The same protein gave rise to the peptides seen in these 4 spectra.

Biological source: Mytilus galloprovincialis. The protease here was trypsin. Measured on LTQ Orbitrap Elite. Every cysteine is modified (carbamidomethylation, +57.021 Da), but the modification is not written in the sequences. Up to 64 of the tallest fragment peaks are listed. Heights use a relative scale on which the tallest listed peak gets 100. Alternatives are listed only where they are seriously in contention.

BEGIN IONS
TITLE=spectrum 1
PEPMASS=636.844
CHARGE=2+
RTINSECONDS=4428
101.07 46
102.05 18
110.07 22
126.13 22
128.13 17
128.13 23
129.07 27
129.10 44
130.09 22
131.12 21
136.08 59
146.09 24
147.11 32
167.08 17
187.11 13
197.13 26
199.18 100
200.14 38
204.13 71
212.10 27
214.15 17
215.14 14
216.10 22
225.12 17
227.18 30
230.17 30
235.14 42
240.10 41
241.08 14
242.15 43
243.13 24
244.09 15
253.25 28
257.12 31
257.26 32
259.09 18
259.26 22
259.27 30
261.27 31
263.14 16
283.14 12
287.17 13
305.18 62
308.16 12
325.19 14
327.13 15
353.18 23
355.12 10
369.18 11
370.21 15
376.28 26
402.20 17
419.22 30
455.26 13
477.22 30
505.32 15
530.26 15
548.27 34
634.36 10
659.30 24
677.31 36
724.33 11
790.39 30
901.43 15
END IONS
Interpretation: ILQQLEENTGK (99%)
What each peak is:
147.11 → y1
204.13 → y2
305.18 → y3
419.22 → y4
548.27 → y5
677.31 → y6
790.39 → y7
227.18 → b2
129.10 → y1-H2O
130.09 → y1-NH3
187.11 → y2-NH3
287.17 → y3-H2O
402.20 → y4-NH3
530.26 → y5-H2O
659.30 → y6-H2O
901.43 → y8-NH3
199.18 → a2
370.21 → internal-LQQ
101.07 → imm Q
102.05 → imm E

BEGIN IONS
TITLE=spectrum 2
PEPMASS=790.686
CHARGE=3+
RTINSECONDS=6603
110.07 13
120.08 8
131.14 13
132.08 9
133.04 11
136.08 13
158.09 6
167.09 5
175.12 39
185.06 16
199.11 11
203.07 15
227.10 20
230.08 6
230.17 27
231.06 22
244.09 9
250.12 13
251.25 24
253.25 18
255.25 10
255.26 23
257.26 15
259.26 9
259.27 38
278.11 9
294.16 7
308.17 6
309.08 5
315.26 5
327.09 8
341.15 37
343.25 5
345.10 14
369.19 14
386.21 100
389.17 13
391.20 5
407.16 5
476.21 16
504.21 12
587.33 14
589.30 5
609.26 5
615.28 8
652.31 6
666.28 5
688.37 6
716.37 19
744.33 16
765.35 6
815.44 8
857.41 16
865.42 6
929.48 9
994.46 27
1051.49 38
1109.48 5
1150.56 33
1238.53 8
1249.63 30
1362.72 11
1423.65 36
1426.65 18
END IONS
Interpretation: DDNCPENYIVVGHIENDPNR (99%)
What each peak is:
175.12 → y1
386.21 → y3
615.28 → y5
744.33 → y6
857.41 → y7
994.46 → y8
1051.49 → y9
1150.56 → y10
1249.63 → y11
1362.72 → y12
231.06 → b2
345.10 → b3
158.09 → y1-NH3
369.19 → y3-NH3
327.09 → b3-H2O
203.07 → a2
199.11 → internal-PE-CO
227.10 → internal-PE
230.08 → internal-DN
244.09 → internal-EN
250.12 → internal-NY-CO
278.11 → internal-NY
294.16 → internal-VGH
308.17 → internal-GHI
341.15 → internal-PEN
391.20 → internal-NYI
407.16 → internal-ENY
504.21 → internal-PENY
716.37 → internal-PENYIV
110.07 → imm H
133.04 → imm C(cam)
136.08 → imm Y

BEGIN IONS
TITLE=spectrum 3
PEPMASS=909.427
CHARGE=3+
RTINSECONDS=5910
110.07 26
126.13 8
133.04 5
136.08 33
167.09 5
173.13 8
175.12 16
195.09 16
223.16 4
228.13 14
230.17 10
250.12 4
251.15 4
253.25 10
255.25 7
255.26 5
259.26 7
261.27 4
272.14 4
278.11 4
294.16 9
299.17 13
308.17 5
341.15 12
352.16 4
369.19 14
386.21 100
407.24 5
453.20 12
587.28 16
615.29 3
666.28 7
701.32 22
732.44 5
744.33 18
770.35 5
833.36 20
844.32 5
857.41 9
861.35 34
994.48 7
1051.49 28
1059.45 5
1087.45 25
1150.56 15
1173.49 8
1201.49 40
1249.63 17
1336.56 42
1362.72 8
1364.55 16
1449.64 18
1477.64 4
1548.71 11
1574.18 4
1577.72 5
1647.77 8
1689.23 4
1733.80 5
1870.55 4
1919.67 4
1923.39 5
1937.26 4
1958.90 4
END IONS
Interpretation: SIRDDNCPENYIVVGHIENDPNR (99%)
What each peak is:
175.12 → y1
386.21 → y3
615.29 → y5
744.33 → y6
857.41 → y7
994.48 → y8
1051.49 → y9
1150.56 → y10
1249.63 → y11
1362.72 → y12
587.28 → b5
701.32 → b6
861.35 → b7
1087.45 → b9
1201.49 → b10
1364.55 → b11
1477.64 → b12
272.14 → y2-NH3
369.19 → y3-NH3
844.32 → b7-NH3
173.13 → a2
833.36 → a7
1059.45 → a9
1173.49 → a10
1336.56 → a11
1449.64 → a12
167.09 → internal-GH-CO
195.09 → internal-GH
223.16 → internal-HI-CO
250.12 → internal-NY-CO
251.15 → internal-HI
278.11 → internal-NY
294.16 → internal-VGH
308.17 → internal-GHI
341.15 → internal-PEN
407.24 → internal-VGHI
110.07 → imm H
133.04 → imm C(cam)
136.08 → imm Y

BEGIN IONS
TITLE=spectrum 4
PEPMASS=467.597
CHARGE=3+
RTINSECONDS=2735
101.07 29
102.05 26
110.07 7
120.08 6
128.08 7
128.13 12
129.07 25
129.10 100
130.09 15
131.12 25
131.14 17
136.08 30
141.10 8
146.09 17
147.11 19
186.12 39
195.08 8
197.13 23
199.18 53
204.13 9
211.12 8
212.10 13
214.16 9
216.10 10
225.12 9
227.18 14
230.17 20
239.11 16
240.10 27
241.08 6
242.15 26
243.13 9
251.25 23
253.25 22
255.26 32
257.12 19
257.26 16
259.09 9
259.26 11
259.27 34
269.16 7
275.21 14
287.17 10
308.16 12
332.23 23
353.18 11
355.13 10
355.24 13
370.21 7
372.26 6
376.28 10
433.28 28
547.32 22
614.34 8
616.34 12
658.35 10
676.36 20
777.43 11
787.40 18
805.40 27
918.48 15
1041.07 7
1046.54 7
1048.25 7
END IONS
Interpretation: ILQQLEENTGKK (99%)
What each peak is:
147.11 → y1
275.21 → y2
332.23 → y3
433.28 → y4
547.32 → y5
676.36 → y6
805.40 → y7
918.48 → y8
1046.54 → y9
227.18 → b2
355.24 → b3
129.10 → y1-H2O
130.09 → y1-NH3
658.35 → y6-H2O
787.40 → y7-H2O
199.18 → a2
269.16 → internal-TGK-H2O
287.17 → internal-TGK
370.21 → internal-LQQ
101.07 → imm Q
102.05 → imm E

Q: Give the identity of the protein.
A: Coactosin-like protein (MGAL_10B065648, A0A8B6FSW2).

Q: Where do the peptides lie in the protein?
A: SIRDDNCPENYIVVGHIENDPNR (19-41), DDNCPENYIVVGHIENDPNR (22-41), ILQQLEENTGK (131-141), ILQQLEENTGKK (131-142).

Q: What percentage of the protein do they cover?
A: Residues covered: 35; residues in the protein: 324; coverage: 11%.